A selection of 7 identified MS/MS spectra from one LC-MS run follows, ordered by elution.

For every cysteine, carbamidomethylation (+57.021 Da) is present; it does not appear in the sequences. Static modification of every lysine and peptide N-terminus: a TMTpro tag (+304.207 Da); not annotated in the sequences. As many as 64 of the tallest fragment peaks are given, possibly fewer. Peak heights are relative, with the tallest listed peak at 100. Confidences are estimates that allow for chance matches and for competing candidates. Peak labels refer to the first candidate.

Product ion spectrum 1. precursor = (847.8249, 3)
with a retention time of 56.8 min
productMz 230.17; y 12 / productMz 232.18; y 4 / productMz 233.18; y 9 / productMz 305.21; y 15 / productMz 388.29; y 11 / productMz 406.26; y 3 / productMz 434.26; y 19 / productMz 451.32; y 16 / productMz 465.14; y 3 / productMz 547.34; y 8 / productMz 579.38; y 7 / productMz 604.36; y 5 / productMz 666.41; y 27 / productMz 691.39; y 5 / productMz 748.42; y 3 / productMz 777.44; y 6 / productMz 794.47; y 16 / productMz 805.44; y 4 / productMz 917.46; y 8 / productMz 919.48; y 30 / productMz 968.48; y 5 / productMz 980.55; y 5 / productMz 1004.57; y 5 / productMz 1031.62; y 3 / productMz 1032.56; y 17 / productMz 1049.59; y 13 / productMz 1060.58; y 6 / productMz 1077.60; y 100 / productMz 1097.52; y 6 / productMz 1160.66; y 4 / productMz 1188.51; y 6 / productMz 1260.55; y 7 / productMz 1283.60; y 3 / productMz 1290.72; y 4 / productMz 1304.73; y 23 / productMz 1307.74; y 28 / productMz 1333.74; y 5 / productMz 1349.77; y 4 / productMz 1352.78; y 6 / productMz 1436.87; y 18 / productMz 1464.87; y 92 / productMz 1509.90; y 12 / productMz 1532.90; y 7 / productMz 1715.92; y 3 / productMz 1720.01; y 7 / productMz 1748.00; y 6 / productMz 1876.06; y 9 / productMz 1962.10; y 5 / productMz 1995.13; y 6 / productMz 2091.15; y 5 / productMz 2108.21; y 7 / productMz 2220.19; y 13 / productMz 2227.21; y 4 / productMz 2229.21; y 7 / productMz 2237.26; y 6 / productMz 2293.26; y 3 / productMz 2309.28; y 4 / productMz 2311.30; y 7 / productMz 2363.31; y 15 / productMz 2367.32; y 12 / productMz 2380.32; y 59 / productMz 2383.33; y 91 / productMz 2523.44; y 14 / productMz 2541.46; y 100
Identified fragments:
* 451.32 = y1+ +K
* 579.38 = y2+ +Q
* 666.41 = y3+ +S
* 794.47 = y4+ +Q
* 980.55 = y5+ +W
* 1077.60 = y6+ +P
* 1509.90 = y7+ +K
* 1995.13 = y13+
* 2108.21 = y14+ +L
* 434.26 = b1+ +E
* 547.34 = b2+ +L
* 604.36 = b3+ +G
* 691.39 = b4+ +S
* 748.42 = b5+ +G
* 805.44 = b6+ +G
* 919.48 = b7+ +N
* 1032.56 = b8+ +L
* 1464.87 = b9+ +K
* 1748.00 = b11+ +PW
* 1876.06 = b12+ +Q
* 2091.15 = b14+ +SQ
* 777.44 = y4-NH3+
* 1060.58 = y6-NH3+
* 1720.01 = y9-NH3+
* 406.26 = a1+
* 1004.57 = a8+
* 1436.87 = a9+
* 2541.46 = precursor+
* 305.21 = intact tag
Matches:
#1 ELGSGGNLKPWQSQK, 99%
Calculated mass: 2540.4533 Da
Source protein: Protein TANC2 (Tanc2, F1LTE0)
Position in protein: 204-218
Stretches of unproven order: none

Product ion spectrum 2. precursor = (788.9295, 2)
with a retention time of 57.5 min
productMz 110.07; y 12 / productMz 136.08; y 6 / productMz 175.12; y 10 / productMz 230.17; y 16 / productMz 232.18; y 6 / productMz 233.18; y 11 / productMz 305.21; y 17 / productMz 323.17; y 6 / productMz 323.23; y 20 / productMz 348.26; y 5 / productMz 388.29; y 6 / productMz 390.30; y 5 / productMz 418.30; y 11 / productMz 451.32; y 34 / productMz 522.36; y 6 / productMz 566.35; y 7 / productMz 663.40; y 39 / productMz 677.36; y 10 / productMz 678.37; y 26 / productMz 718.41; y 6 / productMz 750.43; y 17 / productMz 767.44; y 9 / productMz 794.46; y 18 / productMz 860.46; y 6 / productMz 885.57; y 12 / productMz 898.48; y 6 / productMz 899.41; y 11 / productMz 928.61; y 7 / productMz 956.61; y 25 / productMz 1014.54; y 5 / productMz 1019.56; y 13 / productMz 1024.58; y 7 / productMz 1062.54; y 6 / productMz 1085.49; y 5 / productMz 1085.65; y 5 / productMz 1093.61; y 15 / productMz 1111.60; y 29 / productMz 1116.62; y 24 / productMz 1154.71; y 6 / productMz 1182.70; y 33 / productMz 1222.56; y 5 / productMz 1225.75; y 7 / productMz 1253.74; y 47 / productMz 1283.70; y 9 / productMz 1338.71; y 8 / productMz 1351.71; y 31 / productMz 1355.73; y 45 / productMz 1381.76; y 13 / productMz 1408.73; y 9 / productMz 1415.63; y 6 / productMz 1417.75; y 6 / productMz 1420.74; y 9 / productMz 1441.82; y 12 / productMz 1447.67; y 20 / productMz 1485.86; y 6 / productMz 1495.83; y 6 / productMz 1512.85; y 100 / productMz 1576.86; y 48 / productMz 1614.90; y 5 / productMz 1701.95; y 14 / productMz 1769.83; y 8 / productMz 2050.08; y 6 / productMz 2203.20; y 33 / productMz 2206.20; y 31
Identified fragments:
* 451.32 = y1+ +K
* 522.36 = y2+ +A
* 767.44 = y4+ +NM
* 898.48 = y5+ +M
* 860.46 = b5-CH4SO+
* 1062.54 = b7-CH4SO+
* 1576.86 = precursor+
* 305.21 = intact tag
Matches:
#1 M[Oxidation]NLMNMAK, 85%
#2 other, 15%
Calculated mass: 1575.8432 Da
Source protein: Protein RUFY3 (Rufy3, Q5FVJ0)
Position in protein: 70-77
Stretches of unproven order: M1-L3, N5-M6

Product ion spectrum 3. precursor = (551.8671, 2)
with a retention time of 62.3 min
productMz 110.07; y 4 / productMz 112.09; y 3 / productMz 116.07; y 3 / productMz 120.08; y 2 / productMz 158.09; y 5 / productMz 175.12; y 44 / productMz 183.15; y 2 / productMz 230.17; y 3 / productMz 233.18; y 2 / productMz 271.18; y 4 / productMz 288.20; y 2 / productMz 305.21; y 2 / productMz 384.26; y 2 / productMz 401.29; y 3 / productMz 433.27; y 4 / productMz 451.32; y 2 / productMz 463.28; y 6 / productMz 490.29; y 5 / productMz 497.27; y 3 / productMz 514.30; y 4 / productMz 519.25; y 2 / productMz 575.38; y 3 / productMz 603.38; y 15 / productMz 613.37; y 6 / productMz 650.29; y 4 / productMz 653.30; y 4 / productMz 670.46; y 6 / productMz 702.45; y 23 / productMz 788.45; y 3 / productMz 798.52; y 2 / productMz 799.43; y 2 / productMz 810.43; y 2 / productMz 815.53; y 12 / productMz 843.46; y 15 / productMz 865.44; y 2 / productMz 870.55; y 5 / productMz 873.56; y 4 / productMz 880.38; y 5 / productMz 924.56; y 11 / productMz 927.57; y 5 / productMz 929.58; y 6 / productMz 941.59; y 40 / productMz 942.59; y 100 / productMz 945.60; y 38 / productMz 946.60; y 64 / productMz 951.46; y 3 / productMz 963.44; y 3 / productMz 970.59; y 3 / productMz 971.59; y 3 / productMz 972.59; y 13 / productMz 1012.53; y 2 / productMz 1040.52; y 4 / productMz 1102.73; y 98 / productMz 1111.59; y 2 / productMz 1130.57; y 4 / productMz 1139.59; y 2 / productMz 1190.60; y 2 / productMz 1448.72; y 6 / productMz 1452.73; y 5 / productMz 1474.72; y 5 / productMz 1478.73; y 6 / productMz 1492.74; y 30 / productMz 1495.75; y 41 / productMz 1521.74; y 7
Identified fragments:
* 175.12 = y1+ +R
* 288.20 = y2+ +L
* 401.29 = y3+ +L
* 670.46 = y6+ +GLV
* 433.27 = b1+ +Q
* 490.29 = b2+ +G
* 603.38 = b3+ +L
* 702.45 = b4+ +V
* 815.53 = b5+ +L
* 158.09 = y1-NH3+
* 271.18 = y2-NH3+
* 384.26 = y3-NH3+
* 575.38 = a3+
* 1102.73 = precursor+
* 112.09 = imm R-NH3
* 305.21 = intact tag
Matches:
#1 QGLVLLR, 99%
Calculated mass: 1101.7195 Da
Source protein: Protein FAM234B (Fam234b, D3ZWJ9)
Position in protein: 408-414
Stretches of unproven order: none

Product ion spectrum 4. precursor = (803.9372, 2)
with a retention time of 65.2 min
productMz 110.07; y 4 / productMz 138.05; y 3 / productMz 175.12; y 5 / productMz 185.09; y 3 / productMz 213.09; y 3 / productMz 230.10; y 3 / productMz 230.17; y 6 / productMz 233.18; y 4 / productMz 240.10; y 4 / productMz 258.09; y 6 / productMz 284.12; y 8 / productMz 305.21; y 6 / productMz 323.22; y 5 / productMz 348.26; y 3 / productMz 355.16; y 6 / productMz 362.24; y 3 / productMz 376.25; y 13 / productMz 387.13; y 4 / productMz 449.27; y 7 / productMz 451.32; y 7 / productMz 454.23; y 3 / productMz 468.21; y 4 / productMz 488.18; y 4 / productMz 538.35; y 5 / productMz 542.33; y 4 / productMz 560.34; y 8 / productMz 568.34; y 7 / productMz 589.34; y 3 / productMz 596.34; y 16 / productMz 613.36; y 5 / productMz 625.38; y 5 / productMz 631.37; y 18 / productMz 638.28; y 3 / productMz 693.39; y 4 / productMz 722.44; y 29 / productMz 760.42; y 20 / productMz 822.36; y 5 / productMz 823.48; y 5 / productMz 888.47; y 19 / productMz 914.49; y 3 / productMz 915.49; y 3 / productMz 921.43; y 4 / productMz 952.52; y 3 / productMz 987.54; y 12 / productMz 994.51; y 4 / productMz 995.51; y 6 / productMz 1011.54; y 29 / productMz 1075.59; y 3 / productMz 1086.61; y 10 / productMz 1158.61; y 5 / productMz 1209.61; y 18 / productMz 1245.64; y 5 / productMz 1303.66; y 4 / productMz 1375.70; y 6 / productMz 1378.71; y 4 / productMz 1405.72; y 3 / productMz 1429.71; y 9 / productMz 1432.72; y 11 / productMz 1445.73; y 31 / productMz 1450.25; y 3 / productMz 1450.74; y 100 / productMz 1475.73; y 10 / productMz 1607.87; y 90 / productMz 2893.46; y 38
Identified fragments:
* 175.12 = y1+ +R
* 914.49 = y7+
* 1011.54 = y8+ +P
* 1158.61 = y9+ +F
* 1245.64 = y10+ +S
* 362.24 = b1+ +G
* 449.27 = b2+ +S
* 596.34 = b3+ +F
* 693.39 = b4+ +P
* 1075.59 = b7+ +PWV
* 994.51 = y8-NH3+
* 568.34 = a3+
* 305.21 = intact tag
* 915.49 = y7+ isotope
Matches:
#1 GSFPPWVQQTR, 90%
Calculated mass: 1605.8588 Da
Source protein: Ras/Rap GTPase-activating protein SynGAP (Syngap1, Q9QUH6)
Position in protein: 1297-1307
Stretches of unproven order: P5-V7, Q8-T10

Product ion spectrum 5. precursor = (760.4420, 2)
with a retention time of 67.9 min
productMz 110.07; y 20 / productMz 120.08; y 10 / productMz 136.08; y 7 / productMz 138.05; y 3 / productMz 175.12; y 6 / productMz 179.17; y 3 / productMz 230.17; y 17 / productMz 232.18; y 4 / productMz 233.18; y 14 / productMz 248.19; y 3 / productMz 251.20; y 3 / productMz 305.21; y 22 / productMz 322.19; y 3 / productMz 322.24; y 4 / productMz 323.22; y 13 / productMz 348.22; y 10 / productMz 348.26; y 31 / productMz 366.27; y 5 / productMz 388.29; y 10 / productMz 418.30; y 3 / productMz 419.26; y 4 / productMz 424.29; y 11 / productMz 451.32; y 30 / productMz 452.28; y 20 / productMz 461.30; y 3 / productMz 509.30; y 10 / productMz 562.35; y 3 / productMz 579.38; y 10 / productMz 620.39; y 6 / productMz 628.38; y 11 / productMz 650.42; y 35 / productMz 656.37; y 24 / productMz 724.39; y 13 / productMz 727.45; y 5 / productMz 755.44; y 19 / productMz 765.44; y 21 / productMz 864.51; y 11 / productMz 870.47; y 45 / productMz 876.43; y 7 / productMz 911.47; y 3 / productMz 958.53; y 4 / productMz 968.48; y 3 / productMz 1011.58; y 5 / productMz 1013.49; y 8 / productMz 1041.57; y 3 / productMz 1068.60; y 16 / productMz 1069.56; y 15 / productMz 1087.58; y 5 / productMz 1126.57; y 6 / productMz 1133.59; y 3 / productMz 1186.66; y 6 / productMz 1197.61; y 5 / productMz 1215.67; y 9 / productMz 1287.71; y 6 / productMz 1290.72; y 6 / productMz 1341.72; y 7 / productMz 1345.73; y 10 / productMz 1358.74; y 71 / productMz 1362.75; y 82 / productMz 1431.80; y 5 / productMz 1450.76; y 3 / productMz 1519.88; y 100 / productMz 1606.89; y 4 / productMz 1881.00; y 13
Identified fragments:
* 451.32 = y1+ +K
* 579.38 = y2+ +Q
* 650.42 = y3+ +A
* 765.44 = y4+ +D
* 864.51 = y5+ +V
* 1011.58 = y6+ +F
* 1068.60 = y7+ +G
* 452.28 = b1+ +F
* 509.30 = b2+ +G
* 656.37 = b3+ +F
* 755.44 = b4+ +V
* 870.47 = b5+ +D
* 1069.56 = b7+ +AQ
* 562.35 = y2-NH3+
* 424.29 = a1+
* 628.38 = a3+
* 727.45 = a4+
* 1041.57 = a7+
* 1519.88 = precursor+
* 120.08 = imm F
* 305.21 = intact tag
Matches:
#1 FGFVDAQK, 99%
Calculated mass: 1518.8692 Da
Source protein: Pre-mRNA-processing-splicing factor 8 (Prpf8, G3V6H2)
Position in protein: 51-58
Stretches of unproven order: none
Probably co-isolated: NPTFM[Oxidation]GLALHCIANVGSR [z=3] - y1+ 175.12, y8+ 876.43, b6+ 968.48, y9+ 1013.49, y11+ 1197.61

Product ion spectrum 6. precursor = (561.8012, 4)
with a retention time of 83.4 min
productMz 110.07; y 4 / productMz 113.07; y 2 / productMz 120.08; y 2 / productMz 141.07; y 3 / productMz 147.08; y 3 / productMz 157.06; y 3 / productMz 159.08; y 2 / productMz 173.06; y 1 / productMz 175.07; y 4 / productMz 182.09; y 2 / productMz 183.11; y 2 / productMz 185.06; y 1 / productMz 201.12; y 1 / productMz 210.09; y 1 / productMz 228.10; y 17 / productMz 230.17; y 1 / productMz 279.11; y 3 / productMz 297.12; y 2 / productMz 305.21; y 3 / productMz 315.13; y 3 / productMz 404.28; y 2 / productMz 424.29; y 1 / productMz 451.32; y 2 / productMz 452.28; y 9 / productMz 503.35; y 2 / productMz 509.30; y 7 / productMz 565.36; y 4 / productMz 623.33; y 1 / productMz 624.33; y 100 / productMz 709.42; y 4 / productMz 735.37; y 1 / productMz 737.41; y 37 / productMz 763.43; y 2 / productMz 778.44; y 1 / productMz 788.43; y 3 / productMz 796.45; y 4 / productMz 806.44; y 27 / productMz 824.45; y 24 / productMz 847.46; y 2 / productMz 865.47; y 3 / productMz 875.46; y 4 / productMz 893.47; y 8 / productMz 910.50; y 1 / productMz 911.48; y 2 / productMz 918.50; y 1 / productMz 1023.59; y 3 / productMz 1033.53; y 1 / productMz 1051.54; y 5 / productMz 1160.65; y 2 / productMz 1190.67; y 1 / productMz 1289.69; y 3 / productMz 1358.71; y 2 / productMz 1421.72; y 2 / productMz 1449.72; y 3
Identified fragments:
* 451.32 = y1+ +K
* 565.36 = y2+ +N
* 404.28 = b1+ +V
* 503.35 = b2+ +V
* 763.43 = b4+ +ME
* 910.50 = b5+ +F
* 1023.59 = b6+ +L
* 1160.65 = b7+ +H
* 1289.69 = b8+ +E
* 1449.72 = b9+ +C
* 778.44 = y4-NH3+
* 1421.72 = a9+
* 110.07 = imm H
* 120.08 = imm F
* 305.21 = intact tag
Matches:
#1 VVMEFLHECMVNK, 90%
Calculated mass: 2243.1762 Da
Stretches of unproven order: M3-E4, M10-V11

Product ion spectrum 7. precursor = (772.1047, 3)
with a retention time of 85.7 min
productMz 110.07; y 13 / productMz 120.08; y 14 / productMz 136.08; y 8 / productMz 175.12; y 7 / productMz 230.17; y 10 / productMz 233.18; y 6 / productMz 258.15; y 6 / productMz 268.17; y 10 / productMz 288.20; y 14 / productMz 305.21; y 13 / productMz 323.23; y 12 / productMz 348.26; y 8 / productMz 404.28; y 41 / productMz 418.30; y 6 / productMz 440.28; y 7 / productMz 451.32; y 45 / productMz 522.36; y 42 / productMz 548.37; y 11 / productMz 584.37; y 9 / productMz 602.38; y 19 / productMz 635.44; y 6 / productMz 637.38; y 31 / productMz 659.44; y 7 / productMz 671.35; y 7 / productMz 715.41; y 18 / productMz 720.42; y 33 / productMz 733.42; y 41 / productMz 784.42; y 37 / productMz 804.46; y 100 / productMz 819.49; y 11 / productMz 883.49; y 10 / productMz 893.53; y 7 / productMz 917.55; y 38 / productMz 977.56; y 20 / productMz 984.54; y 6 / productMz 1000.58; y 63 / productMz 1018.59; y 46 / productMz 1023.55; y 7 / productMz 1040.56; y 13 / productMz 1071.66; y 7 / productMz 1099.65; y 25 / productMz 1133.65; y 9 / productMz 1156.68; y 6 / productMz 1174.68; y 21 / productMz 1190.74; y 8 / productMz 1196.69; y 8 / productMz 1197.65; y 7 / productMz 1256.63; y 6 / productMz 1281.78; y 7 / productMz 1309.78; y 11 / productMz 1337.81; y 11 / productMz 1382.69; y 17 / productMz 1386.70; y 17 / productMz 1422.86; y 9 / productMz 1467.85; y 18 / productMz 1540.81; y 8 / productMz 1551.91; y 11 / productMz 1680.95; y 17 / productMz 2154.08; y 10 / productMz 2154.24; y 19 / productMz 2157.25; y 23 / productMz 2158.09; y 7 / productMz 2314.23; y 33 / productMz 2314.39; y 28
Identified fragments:
* 451.32 = y1+ +K
* 522.36 = y2+ +A
* 637.38 = y3+ +D
* 784.42 = y4+ +M[Oxidation]
* 883.49 = y5+ +V
* 984.54 = y6+ +T
* 1197.65 = y9+ +GVG
* 404.28 = b1+ +V
* 602.38 = b3+ +PT
* 733.42 = b4+ +M
* 804.46 = b5+ +A
* 917.55 = b6+ +L
* 1018.59 = b7+ +T
* 1174.68 = b9+ +VG
* 720.42 = y4-CH4SO+
* 819.49 = y5-CH4SO+
* 977.56 = y7-CH4SO+
* 1023.55 = y7-H2O+
* 1133.65 = y9-CH4SO+
* 584.37 = b3-H2O+
* 715.41 = b4-H2O+
* 1000.58 = b7-H2O+
* 1099.65 = b8-H2O+
* 1156.68 = b9-H2O+
* 258.15 = TVG internal
* 305.21 = intact tag
Matches:
#1 VPTMALTVGVGTVM[Oxidation]DAK, 99%
Calculated mass: 2313.2933 Da
Stretches of unproven order: P2-T3, V10-G11

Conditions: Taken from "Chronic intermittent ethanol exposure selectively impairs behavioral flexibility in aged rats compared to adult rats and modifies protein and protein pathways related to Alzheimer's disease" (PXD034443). The origin of the sample is Rattus norvegicus. Sample details: material: hippocampus; time: aged (70 weeks old at start); tmt mix: ethanol gavage and water gavage rats; fraction: 14. Cleavage enzyme: trypsin. Analysis was carried out on Q Exactive HF.